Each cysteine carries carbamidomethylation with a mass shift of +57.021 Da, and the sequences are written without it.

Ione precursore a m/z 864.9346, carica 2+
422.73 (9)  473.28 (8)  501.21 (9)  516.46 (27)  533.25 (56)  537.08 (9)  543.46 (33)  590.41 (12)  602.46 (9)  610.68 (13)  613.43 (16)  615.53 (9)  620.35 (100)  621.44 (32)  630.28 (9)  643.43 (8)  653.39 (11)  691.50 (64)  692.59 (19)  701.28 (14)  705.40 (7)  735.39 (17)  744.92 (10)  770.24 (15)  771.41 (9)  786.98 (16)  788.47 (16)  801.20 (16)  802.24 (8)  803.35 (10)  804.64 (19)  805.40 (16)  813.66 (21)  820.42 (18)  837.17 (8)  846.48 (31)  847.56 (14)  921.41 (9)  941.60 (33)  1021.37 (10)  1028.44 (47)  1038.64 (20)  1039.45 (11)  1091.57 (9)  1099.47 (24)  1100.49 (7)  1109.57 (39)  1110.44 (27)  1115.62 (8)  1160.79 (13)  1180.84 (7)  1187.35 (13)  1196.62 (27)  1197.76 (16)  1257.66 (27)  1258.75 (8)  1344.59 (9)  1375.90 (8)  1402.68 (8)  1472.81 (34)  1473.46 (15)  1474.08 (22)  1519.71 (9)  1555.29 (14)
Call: KQAGSASASHLASPSSSR (prob. 99%)
Modified residues: none
Theoretical neutral mass: 1727.8551 Da
Share of listed intensity explained: 62%
Backbone bonds with an ion: 12 of 17
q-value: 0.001
Precursor neutral mass: 1727.855 Da
Assigned peaks: 620.35 -> y6; 691.50 -> y7; 533.25 -> y5; 1028.44 -> y10; 1109.57 -> b12; 1472.81 -> y16; 543.46 -> b6; 941.60 -> y9; 621.44 -> y6+i; 1196.62 -> b13; 1110.44 -> b12+i; 1257.66 -> y13; 1099.47 -> y11; 1038.64 -> b11; 804.64 -> y8; 692.59 -> y7+i; 613.43 -> b7-NH3; 788.47 -> b9; 801.20 -> y17²⁺; 1197.76 -> b13+i; 701.28 -> b8; 1039.45 -> b11+i; 1091.57 -> b12-H2O; 602.46 -> a7 or y6-H2O; 630.28 -> b7; 1344.59 -> y14; 1258.75 -> y13+i; 1100.49 -> y11+i

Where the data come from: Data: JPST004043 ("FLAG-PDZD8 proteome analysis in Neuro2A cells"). Sampled organism(s): Mus musculus. The study identifies proteins that bind PDZD8 in mouse Neuro2A cells. FLAG-PDZD8 complexes were purified with anti-FLAG antibody from cells stably expressing FLAG-PDZD8 or a control vector, and peptides found in the control were subtracted from those in the FLAG-PDZD8 pull-down. The sample was digested using trypsin. Which instrument? LTQ Orbitrap. The fragment scans are low resolution (about ±0.5 m/z).